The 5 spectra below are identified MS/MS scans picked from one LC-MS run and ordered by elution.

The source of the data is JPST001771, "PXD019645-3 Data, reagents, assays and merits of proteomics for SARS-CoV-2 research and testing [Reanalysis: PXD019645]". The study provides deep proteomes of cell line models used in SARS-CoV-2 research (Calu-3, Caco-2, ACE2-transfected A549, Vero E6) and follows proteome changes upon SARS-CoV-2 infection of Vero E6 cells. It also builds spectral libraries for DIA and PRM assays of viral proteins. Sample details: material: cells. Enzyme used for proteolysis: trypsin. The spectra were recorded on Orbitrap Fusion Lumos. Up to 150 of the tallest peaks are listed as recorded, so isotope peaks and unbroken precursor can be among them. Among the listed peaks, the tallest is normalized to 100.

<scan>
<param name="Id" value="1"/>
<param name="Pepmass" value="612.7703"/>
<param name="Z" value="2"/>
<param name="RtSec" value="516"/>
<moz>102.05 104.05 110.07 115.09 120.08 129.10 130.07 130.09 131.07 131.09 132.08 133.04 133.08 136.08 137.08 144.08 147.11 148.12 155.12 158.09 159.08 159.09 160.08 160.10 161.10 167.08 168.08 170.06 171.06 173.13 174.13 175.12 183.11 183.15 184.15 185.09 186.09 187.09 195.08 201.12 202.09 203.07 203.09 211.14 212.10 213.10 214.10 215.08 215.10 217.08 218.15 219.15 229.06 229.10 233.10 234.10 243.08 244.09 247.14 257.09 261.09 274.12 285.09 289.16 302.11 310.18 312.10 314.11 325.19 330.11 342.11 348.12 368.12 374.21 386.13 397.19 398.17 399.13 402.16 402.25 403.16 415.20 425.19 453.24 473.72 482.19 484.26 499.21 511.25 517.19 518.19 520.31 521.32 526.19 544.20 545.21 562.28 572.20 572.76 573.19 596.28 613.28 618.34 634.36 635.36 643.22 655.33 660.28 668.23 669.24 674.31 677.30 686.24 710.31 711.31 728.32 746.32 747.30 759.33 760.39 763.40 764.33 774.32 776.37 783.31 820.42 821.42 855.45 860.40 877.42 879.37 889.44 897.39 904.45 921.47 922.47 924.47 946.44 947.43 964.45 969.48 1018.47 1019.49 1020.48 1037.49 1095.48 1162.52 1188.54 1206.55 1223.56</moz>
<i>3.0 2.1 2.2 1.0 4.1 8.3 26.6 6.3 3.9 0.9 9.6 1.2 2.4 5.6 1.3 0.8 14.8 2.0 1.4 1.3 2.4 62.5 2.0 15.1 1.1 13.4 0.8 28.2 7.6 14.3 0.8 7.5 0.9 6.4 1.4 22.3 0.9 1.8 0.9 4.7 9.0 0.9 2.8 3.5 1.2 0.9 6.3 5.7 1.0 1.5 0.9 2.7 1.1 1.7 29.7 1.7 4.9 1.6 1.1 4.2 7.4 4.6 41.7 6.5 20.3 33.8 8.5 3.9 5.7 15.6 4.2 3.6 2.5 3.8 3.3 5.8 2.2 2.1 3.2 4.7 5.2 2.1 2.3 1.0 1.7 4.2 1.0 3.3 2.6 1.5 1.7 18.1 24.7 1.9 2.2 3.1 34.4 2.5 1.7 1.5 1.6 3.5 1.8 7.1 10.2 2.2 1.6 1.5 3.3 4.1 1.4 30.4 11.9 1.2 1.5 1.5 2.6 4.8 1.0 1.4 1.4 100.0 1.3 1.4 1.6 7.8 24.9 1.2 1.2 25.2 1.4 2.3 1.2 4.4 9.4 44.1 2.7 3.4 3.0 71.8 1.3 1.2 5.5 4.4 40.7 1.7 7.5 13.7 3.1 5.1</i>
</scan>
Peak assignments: 175.12 (y1) | 289.16 (y2) | 402.25 (y3) | 562.28 (y4) | 677.30 (y5) | 764.33 (y6) | 877.42 (y7) | 964.45 (y8) | 1095.48 (y9) | 261.09 (b2) | 348.12 (b3) | 158.09 (y1-NH3) | 660.28 (y5-NH3) | 746.32 (y6-H2O) | 747.30 (y6-NH3) | 860.40 (y7-NH3) | 946.44 (y8-H2O) | 947.43 (y8-NH3) | 473.72 (y8-H2O²⁺) | 243.08 (b2-H2O) | 330.11 (b3-H2O) | 102.05 (a1) | 233.10 (a2) | 104.05 (immonium M) | 133.04 (immonium C(cam)) | 234.10 (a2 isotope)
Hits:
- EMSLSDC[+57.0215]LNR: 0.99
Modifications: carbamidomethylation on C7
Explained intensity: 32%
Residues whose order the peaks leave open: none

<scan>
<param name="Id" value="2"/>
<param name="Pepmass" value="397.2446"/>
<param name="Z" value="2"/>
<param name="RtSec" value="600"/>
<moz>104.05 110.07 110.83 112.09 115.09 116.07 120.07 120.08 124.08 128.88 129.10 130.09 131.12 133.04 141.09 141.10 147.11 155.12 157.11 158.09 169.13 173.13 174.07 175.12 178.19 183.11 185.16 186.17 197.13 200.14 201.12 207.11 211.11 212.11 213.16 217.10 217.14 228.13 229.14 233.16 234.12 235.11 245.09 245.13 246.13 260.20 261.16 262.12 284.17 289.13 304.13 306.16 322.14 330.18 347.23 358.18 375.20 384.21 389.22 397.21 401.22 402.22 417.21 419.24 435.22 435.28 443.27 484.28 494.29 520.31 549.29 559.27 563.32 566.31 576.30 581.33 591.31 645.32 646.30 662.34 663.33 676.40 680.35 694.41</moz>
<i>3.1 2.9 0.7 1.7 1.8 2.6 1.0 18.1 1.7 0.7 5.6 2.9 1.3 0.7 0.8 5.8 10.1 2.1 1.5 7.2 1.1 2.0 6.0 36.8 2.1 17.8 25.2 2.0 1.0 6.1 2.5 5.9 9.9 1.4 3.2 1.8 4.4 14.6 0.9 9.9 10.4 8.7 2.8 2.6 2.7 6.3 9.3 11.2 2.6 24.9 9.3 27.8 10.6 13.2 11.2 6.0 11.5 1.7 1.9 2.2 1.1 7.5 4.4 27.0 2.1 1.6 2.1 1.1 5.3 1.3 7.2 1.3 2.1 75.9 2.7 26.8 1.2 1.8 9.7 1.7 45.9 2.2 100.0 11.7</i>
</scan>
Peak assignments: 147.11 (y1) | 260.20 (y2) | 347.23 (y3) | 494.29 (y4) | 581.33 (y5) | 694.41 (y6) | 213.16 (b2) | 129.10 (y1-H2O) | 130.09 (y1-NH3) | 563.32 (y5-H2O) | 676.40 (y6-H2O) | 185.16 (a2) | 120.08 (immonium F) | 186.17 (a2 isotope)
Hits:
- VLSFSLK: 0.90
- VISFSLK: 0.05
Modifications: none
Explained intensity: 18%
Residues whose order the peaks leave open: none

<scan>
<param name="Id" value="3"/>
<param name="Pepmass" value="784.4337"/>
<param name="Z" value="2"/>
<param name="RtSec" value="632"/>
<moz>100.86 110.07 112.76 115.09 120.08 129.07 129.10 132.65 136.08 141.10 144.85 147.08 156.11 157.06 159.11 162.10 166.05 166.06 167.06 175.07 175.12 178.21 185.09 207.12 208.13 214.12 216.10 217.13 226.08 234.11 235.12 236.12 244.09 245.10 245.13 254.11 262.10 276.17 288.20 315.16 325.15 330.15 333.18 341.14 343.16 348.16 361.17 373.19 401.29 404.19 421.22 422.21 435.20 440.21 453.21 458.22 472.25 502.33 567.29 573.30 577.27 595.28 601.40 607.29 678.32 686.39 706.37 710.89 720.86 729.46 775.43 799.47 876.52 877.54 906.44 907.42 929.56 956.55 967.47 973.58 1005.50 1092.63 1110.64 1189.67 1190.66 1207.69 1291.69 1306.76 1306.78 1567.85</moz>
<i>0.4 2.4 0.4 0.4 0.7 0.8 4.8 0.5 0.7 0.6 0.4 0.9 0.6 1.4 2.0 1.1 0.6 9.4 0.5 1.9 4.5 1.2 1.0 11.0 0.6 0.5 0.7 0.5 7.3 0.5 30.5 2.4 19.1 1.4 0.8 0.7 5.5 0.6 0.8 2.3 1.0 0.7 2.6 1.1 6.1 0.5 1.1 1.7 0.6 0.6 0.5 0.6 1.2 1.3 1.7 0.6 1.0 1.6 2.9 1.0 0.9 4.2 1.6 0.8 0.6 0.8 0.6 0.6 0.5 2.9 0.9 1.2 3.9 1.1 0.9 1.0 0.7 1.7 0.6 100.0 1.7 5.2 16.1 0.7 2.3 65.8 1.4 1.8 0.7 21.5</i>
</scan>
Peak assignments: 175.12 (y1) | 288.20 (y2) | 401.29 (y3) | 502.33 (y4) | 601.40 (y5) | 729.46 (y6) | 876.52 (y7) | 973.58 (y8) | 1110.64 (y9) | 1207.69 (y10) | 1306.76 (y11) | 175.07 (b2) | 262.10 (b3) | 361.17 (b4) | 458.22 (b5) | 595.28 (b6) | 967.47 (b9) | 956.55 (y8-NH3) | 1092.63 (y9-H2O) | 1189.67 (y10-H2O) | 1190.66 (y10-NH3) | 157.06 (b2-H2O) | 244.09 (b3-H2O) | 343.16 (b4-H2O) | 440.21 (b5-H2O) | 577.27 (b6-H2O) | 147.08 (a2) | 234.11 (a3) | 333.18 (a4) | 567.29 (a6) | 775.43 (precursor-H2O²⁺) | 1567.85 (precursor) | 207.12 (internal PH-CO) | 217.13 (internal PF-CO) | 235.12 (internal PH) | 245.13 (internal PF) | 373.19 (internal PFQ) | 421.22 (internal SVPH) | 472.25 (internal PFQV) | 573.30 (internal PFQVT) | 686.39 (internal PFQVTL) | 706.37 (internal PHPFQV) | 110.07 (immonium H) | 120.08 (immonium F) | 208.13 (internal PH-CO isotope) | 236.12 (internal PH isotope) | 245.10 (b3-H2O isotope)
Hits:
- SSSVPHPFQVTLLR: 0.99
Modifications: none
Explained intensity: 86%
Residues whose order the peaks leave open: none

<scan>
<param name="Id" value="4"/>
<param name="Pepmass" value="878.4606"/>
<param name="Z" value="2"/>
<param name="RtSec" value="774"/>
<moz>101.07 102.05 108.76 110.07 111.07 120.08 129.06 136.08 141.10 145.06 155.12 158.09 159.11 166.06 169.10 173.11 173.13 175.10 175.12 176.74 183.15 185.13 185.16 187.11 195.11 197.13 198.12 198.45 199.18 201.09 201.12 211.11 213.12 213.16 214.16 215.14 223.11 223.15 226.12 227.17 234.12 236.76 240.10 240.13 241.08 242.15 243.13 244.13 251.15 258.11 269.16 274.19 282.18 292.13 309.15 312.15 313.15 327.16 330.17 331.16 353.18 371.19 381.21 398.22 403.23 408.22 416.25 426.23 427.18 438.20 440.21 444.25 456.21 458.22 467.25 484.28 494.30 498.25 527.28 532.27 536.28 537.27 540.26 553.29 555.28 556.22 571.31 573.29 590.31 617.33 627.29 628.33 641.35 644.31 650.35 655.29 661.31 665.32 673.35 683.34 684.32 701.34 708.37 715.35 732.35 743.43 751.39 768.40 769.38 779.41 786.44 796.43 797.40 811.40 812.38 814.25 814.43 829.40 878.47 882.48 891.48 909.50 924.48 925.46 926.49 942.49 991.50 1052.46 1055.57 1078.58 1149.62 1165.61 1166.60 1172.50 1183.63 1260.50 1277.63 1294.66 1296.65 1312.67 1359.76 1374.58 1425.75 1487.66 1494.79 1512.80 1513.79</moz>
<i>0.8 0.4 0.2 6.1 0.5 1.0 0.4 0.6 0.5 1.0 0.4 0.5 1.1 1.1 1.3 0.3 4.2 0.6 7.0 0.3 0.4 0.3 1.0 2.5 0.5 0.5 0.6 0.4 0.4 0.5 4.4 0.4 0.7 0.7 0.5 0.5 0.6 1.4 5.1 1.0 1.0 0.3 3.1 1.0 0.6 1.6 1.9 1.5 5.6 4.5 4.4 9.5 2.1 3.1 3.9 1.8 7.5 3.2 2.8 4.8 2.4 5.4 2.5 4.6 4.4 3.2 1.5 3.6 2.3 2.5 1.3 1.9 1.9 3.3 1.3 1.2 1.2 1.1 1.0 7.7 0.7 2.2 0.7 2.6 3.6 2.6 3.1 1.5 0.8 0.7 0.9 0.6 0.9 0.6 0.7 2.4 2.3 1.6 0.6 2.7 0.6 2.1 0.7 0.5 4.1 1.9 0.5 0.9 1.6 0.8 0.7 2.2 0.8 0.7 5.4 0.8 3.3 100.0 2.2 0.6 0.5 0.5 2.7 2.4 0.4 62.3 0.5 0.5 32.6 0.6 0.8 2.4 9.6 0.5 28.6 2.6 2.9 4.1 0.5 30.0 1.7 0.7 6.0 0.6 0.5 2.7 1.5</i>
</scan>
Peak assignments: 175.12 (y1) | 274.19 (y2) | 403.23 (y3) | 532.27 (y4) | 661.31 (y5) | 732.35 (y6) | 829.40 (y7) | 942.49 (y8) | 1055.57 (y9) | 1183.63 (y10) | 1312.67 (y11) | 1425.75 (y12) | 1512.80 (y13) | 145.06 (b2) | 244.13 (b3) | 331.16 (b4) | 444.25 (b5) | 573.29 (b6) | 814.43 (b8) | 158.09 (y1-NH3) | 811.40 (y7-H2O) | 812.38 (y7-NH3) | 924.48 (y8-H2O) | 925.46 (y8-NH3) | 1165.61 (y10-H2O) | 1166.60 (y10-NH3) | 1294.66 (y11-H2O) | 226.12 (b3-H2O) | 313.15 (b4-H2O) | 426.23 (b5-H2O) | 555.28 (b6-H2O) | 683.34 (b7-H2O) | 684.32 (b7-NH3) | 796.43 (b8-H2O) | 797.40 (b8-NH3) | 909.50 (b9-H2O) | 1078.58 (b11-NH3) | 416.25 (a5) | 786.44 (a8) | 141.10 (internal PA-CO) | 159.11 (internal SV-CO) | 169.10 (internal PA) | 173.13 (internal SL-CO) | 187.11 (internal SV) | 199.18 (internal IL-CO) | 201.09 (internal AE) | 201.12 (internal SL) | 214.16 (internal QI-CO) | 215.14 (internal LE-CO) | 227.17 (internal IL) | 240.10 (internal EQ-H2O) | 242.15 (internal QI) | 243.13 (internal LE) | 258.11 (internal EQ) | 282.18 (internal LPA) | 312.15 (internal SLE-H2O) | 330.17 (internal SLE) | 353.18 (internal LEQ-H2O) | 371.19 (internal LEQ) | 427.18 (internal PAEE) | 458.22 (internal SLEQ) | 484.28 (internal LEQI) | 556.22 (internal PAEEE) | 655.29 (internal PAEEEV) | 101.07 (immonium Q) | 102.05 (immonium E) | 1513.79 (y13 isotope)
Hits:
- GSVSLEQILPAEEEVR: 0.99
Modifications: none
Explained intensity: 80%
Residues whose order the peaks leave open: G1-S2

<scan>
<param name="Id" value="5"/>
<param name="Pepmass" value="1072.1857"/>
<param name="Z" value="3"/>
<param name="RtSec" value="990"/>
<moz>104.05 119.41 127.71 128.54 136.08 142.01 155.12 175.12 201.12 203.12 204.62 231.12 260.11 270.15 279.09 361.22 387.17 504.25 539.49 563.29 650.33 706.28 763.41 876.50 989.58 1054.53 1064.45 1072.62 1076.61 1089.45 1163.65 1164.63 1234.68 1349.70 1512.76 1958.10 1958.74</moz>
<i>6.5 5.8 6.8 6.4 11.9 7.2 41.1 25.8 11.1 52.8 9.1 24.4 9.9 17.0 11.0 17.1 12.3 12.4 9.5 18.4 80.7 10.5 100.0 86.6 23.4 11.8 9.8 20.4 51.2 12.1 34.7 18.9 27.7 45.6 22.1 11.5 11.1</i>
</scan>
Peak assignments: 175.12 (y1) | 361.22 (y3) | 563.29 (y5) | 650.33 (y6) | 763.41 (y7) | 876.50 (y8) | 989.58 (y9) | 1076.61 (y10) | 1163.65 (y11) | 1234.68 (y12) | 1349.70 (y13) | 1512.76 (y14) | 231.12 (b2) | 387.17 (b4-H2O) | 203.12 (a2) | 201.12 (internal SL) | 104.05 (immonium M) | 136.08 (immonium Y)
Hits:
- VMSSLC[+57.0215]TITDHLDTQYDASSLILSMASVR: 0.90
Modifications: carbamidomethylation on C6
Explained intensity: 73%
Residues whose order the peaks leave open: V1-M2, S3-Q15, M25-A26, S27-V28